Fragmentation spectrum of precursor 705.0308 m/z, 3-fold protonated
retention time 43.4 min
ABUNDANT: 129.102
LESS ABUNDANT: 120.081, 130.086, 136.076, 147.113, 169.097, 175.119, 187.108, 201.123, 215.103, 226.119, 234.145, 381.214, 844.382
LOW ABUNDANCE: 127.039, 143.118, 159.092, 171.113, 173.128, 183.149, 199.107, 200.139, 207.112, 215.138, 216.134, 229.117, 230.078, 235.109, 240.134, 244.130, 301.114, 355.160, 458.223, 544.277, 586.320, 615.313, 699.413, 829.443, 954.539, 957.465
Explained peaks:
- y1+, 147.113
- y2+, 234.145
- y3+, 381.214
- y4+, 544.277
- y5+, 615.313
- y7+, 844.382
- y8+, 957.465
- b2+, 215.103
- y1-H2O+, 129.102
- y1-NH3+, 130.086
- y2-H2O+, 216.134
- a2+, 187.108
- int(SGV-H2O), 226.119
- int(SGV), 244.130
- int(NDA), 301.114
- int(KVDD), 458.223
- imm F, 120.081
- imm Y, 136.076
First choice: VDISGVKVDDKINDAYFSK
Probability: 0.99
Could also be: none in contention
Mods: none; Formula: C94H149N23O32; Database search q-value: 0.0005; Measured neutral mass: 2112.071 Da; Residues the ladder does not order: V1-D2, I3-K11, N13-D14

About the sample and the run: The enzyme used for digestion was trypsin. Acquisition details: instrument Q Exactive, fragmentation HCD.